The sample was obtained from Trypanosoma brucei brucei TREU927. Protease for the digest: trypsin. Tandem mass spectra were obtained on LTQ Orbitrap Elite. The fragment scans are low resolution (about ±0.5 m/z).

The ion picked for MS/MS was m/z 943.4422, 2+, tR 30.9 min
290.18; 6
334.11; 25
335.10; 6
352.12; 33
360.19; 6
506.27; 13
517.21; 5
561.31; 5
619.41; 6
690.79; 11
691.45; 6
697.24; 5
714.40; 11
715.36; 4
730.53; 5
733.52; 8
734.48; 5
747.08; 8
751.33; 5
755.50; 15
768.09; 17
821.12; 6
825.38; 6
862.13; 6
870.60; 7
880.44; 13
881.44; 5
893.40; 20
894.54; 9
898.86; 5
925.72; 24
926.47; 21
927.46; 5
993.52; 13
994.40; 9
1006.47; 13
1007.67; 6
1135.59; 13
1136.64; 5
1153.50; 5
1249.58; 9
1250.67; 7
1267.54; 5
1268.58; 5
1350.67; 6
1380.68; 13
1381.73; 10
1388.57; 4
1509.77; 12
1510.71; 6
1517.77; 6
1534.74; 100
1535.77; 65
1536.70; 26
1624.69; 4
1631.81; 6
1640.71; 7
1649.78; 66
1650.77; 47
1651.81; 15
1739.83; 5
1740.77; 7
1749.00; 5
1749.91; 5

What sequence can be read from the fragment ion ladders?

The precursor, m/z 943.4422 with charge state 2+, has neutral mass 1884.870 Da.

y ions in order from the C-terminus, measured from water plus a proton (19.018):
y(n) 506.27: +487.25 = an unread stretch
y(n) 619.41: +113.14 = L/I
y(n) 733.52: +114.11 = N
y(n) 893.40: +159.88 = C(+57.02)
y(n) 1006.47: +113.07 = L/I
y(n) 1135.59: +129.12 = E
y(n) 1249.58: +113.99 = N
y(n) 1350.67: +101.09 = T
y(n) 1534.74: +184.07 = a gap (could be A + L/I, or P + S, in either order)
y(n) 1649.78: +115.04 = D
The gap from the last y ion to the whole peptide (MH+) is 236.10, which corresponds to a gap (could be H + V, in either order)

b series, read from the N-terminus, starting from a proton (1.007):
b(n) 352.12: +351.11 = an unread stretch
b(n) 751.33: +399.21 = an unread stretch
b(n) 880.44: +129.11 = E
b(n) 993.52: +113.08 = L/I
b(n) 1153.50: +159.98 = C(+57.02)
b(n) 1267.54: +114.04 = N
b(n) 1380.68: +113.14 = L/I
b(n) 1509.77: +129.09 = E
b(n) 1640.71: +130.94 = M
b(n) 1739.83: +99.12 = V
From the final b ion to the full peptide (MH+, water subtracted): 128.04 = K/Q

The steps fix <236.10>D<184.07>TNELC[Carbamidomethyl]NLEMV(K/Q), where a mass stands for residues that they leave open. L stands for leucine or isoleucine, which have the same mass.

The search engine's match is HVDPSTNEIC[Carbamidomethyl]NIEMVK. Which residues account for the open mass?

HV weighs 236.127, for the gap of 236.10.
PS weighs 184.085, for the gap of 184.07.
Calculated mass 1884.871 Da; observed 1884.870 Da.

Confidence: 99%
Peak annotations: y4+ at 506.27; y5+ at 619.41; y6+ at 733.52; y7+ at 893.40; y8+ at 1006.47; y9+ at 1135.59; y10+ at 1249.58; y11+ at 1350.67; y13+ at 1534.74; y13++ at 768.09; y14+ at 1649.78; y14++ at 825.38; b3+ at 352.12; b7+ at 751.33; b8+ at 880.44; b9+ at 993.52; b10+ at 1153.50; b11+ at 1267.54; b12+ at 1380.68; b12++ at 690.79; b13+ at 1509.77; b13++ at 755.50; b14+ at 1640.71; b15+ at 1739.83; y3-NH3+ at 360.19; y13-NH3+ at 1517.77; y14-H2O+ at 1631.81; b3-H2O+ at 334.11; y6+ 13C at 734.48; b8+ 13C at 881.44; y7+ 13C at 894.54; b9+ 13C at 994.40; y8+ 13C at 1007.67; b11+ 13C at 1268.58; b12+ 13C at 1381.73; b13+ 13C at 1510.71; y13+ 13C at 1535.77; y14+ 13C at 1650.77